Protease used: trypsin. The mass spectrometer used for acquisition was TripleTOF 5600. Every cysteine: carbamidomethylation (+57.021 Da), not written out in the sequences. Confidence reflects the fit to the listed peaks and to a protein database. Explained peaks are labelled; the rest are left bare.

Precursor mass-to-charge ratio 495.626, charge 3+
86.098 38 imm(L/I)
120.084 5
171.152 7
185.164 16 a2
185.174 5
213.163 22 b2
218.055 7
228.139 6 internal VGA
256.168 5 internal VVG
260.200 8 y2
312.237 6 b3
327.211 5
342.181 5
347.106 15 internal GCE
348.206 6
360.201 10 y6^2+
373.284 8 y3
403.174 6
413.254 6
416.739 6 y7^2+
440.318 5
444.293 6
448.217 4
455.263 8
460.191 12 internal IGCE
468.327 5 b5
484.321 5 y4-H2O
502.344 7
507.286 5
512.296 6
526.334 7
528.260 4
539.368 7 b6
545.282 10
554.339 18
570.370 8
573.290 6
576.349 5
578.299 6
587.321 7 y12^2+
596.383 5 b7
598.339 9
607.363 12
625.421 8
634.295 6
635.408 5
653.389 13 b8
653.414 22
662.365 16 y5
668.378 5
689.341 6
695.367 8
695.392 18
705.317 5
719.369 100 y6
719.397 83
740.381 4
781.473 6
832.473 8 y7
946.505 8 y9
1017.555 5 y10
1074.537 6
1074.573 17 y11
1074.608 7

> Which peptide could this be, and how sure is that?
1. VLVVGAGGIGCELLK (firm)

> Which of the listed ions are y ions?
y2, y3, y5, y6, y7, y9, y10, y11 and y12.